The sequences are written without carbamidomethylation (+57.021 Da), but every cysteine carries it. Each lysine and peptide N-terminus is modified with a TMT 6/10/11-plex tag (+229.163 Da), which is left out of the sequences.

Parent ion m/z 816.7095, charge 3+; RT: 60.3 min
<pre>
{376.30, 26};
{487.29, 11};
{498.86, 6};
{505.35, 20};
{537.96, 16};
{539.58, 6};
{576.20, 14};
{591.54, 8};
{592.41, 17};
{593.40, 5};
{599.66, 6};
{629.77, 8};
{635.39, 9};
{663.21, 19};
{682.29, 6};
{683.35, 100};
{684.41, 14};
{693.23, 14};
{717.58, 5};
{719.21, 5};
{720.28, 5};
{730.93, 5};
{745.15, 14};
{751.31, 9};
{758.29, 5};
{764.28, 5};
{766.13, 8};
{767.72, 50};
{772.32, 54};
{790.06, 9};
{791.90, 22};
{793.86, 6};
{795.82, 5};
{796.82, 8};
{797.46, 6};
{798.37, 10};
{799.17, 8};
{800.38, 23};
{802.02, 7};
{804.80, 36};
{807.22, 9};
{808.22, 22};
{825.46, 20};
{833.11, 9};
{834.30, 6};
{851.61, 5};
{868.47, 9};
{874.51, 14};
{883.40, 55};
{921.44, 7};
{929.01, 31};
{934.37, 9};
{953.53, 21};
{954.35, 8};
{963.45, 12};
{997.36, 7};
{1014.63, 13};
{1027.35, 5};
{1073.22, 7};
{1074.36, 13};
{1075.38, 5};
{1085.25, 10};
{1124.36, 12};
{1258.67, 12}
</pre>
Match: AADPVPSFDESS[+79.9663]QDTSEK - about even; AADPVPSFDES[+79.9663]SQDTSEK - about even
Too few site-determining ions to place the modification firmly.
Fragment assignments (top candidate):
  376.30 y1 +K
  505.35 y2 +E
  592.41 y3 +S
  883.40 y13^2
  1074.36 y17^2
  487.29 b3 +AAD
  683.35 b5 +PV
  1014.63 b8 +PSF
  1258.67 b10 +DE
  629.77 b10^2
  929.01 b15^2
  874.51 y13-18^2
  772.32 b13-98^2
  963.45 b16-18^2
  593.40 y3 iso1
  684.41 b5 iso1

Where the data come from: Origin (species): Homo sapiens. Conditions of this sample: strain: HEK293T; material: cells; extract: phosphopeptide enrichment (Fe-NTA); fraction: 4. The proteins underwent trypsin digestion. Spectra were acquired by CID fragmentation; the instrument was Orbitrap Fusion Lumos. Fragment m/z values are accurate only to about 0.5.